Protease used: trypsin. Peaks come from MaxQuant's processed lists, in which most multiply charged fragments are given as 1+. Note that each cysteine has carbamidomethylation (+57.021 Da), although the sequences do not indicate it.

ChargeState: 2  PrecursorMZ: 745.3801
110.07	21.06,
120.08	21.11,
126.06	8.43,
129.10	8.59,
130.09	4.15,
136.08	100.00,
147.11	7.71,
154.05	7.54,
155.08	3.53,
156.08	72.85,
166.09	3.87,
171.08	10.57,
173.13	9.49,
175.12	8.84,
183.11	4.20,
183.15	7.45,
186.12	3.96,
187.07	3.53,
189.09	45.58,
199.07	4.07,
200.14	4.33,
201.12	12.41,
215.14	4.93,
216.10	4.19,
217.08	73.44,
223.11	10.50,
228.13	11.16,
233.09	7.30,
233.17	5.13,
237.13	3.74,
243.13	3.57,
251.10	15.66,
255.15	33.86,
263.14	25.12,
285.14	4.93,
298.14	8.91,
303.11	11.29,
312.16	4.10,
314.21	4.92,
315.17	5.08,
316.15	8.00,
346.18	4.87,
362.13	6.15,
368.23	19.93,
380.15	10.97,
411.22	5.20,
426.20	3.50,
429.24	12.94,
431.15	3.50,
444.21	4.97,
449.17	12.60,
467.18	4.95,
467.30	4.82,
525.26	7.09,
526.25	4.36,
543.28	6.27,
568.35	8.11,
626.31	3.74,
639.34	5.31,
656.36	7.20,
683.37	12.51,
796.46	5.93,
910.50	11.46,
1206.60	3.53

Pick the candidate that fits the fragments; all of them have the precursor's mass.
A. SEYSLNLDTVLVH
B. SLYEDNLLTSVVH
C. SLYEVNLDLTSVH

SEYSLNLDTVLVH, candidate A.

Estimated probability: 0.99
Peak assignments: 156.08: y1; 255.15: y2; 368.23: y3; 467.30: y4; 568.35: y5; 683.37: y6; 796.46: y7; 910.50: y8; 217.08: b2; 380.15: b3; 467.18: b4; 237.13: y2-18; 199.07: b2-18; 362.13: b3-18; 449.17: b4-18; 189.09: a2; 173.13: int SL-28; 183.11: int SL-18; 200.14: int LN-28; 201.12: int SL; 223.11: int YS-28; 228.13: int LN; 233.09: int YS-18; 251.10: int YS; 298.14: int DTV-18; 314.21: int TVL; 315.17: int SLN; 316.15: int DTV; 429.24: int LDTV; 444.21: int NLDT; 110.07: H immonium; 136.08: Y immonium